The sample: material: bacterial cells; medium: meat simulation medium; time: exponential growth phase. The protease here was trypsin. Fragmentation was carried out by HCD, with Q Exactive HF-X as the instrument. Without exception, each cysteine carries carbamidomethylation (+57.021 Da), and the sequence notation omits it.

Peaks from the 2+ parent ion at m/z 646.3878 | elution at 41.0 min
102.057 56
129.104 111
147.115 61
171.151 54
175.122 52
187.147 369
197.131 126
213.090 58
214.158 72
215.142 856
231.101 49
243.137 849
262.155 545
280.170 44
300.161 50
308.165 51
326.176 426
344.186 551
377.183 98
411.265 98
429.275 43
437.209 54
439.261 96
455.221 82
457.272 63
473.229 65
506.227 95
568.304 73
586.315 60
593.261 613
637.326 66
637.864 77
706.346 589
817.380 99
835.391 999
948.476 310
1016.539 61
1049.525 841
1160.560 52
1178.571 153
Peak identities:
- y1 +K, 147.115
- a2, 214.158
- parent-NH3²⁺, 637.864
Rank 1: QLAIGHINNALK (toss-up)
Measured neutral mass: 1290.761 Da